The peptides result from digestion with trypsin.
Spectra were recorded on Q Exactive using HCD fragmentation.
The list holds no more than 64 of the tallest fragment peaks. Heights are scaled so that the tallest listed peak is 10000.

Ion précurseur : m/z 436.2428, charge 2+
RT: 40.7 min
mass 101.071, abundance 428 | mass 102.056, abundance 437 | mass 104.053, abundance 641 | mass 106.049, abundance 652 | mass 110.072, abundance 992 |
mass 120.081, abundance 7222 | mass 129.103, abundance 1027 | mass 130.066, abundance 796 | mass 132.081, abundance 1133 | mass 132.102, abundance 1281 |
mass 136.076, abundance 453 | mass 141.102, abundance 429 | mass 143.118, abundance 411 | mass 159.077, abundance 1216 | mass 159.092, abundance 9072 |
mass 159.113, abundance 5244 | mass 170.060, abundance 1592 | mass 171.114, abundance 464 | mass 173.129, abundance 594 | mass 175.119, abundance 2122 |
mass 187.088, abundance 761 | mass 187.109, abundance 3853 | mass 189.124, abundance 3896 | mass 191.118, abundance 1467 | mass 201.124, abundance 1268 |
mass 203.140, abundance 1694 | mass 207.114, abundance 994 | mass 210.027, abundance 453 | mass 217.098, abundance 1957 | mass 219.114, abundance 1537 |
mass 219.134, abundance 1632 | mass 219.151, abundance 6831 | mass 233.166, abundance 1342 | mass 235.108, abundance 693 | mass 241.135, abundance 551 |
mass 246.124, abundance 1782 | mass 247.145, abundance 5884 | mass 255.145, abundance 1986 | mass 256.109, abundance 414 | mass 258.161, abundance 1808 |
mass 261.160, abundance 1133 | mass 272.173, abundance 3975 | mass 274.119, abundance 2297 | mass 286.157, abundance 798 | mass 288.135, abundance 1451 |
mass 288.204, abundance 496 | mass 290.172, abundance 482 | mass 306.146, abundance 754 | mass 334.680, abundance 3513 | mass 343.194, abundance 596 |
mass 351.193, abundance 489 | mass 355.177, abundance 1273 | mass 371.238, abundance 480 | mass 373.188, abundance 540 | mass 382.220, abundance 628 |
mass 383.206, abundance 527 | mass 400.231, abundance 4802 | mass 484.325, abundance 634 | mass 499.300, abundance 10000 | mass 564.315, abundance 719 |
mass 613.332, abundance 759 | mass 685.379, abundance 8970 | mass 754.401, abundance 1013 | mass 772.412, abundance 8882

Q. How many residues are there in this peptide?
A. It contains 7 residues.

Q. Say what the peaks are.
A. 175.119 = y1+ +R; 272.173 = y2+ +P; 400.231 = y3+ +Q; 499.300 = y4+ +V; 685.379 = y5+ +W; 343.194 = y5++; 772.412 = y6+ +S; 187.109 = b2+ +VS; 373.188 = b3+ +W; 255.145 = y2-NH3+; 382.220 = y3-H2O+; 383.206 = y3-NH3+; 334.680 = y5-NH3++; 754.401 = y6-H2O+; 355.177 = b3-H2O+; 159.113 = a2+; 246.124 = internal SW-CO; 256.109 = internal SW-H2O; 258.161 = internal WV-CO; 274.119 = internal SW; 286.157 = internal WV; 101.071 = immonium Q; 159.092 = immonium W

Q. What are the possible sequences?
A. VSWVQPR, very high, 99%

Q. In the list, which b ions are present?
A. b2 and b3.